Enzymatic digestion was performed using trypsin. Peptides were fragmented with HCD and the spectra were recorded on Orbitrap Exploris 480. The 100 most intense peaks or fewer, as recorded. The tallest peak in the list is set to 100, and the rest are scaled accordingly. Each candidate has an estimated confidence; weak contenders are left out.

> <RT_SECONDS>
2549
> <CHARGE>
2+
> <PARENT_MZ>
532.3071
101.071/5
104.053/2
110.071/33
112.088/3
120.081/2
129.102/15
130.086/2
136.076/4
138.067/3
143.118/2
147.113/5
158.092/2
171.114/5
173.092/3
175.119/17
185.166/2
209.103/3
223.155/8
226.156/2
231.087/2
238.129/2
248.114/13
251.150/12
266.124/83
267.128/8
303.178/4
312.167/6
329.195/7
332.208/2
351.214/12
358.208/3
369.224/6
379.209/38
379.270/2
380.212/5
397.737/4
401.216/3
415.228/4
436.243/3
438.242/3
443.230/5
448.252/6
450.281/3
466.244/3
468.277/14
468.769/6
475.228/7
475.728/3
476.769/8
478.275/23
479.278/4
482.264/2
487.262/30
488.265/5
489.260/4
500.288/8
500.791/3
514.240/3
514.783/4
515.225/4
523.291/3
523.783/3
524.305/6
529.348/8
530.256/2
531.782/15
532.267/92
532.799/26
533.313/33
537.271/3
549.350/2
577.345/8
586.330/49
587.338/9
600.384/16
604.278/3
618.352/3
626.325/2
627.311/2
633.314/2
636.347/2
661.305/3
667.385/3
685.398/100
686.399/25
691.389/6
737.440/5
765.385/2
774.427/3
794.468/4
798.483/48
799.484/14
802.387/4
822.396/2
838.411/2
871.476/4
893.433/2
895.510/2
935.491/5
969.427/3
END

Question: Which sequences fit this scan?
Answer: GAHIVVGTPGR (prob. 99%)

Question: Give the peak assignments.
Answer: 101.071: a2 | 110.071: immonium H | 112.088: immonium R-17 | 158.092: y1-17 | 175.119: y1 | 209.103: AH internal | 223.155: HI-28 internal | 238.129: a3 | 248.114: b3-18 | 251.150: HI internal | 266.124: b3 | 267.128: b3+i | 312.167: y3-17 | 329.195: y3 | 351.214: a4 | 379.209: b4 | 380.212: b4+i | 436.243: b10-18(2+) | 450.281: a5 | 468.277: y9(2+) | 478.275: b5 | 479.278: b5+i | 487.262: y5 | 488.265: y5+i | 549.350: a6 | 577.345: b6 | 586.330: y6 | 587.338: y6+i | 667.385: y7-18 | 685.398: y7 | 686.399: y7+i | 798.483: y8 | 799.484: y8+i | 871.476: b10-18

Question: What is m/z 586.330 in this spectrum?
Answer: For m/z 586.330, the assignment is y6: the last 6 residues (VGTPGR), charge 1+.

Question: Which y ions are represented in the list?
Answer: y1, y3, y5, y6, y7, y8 and y9.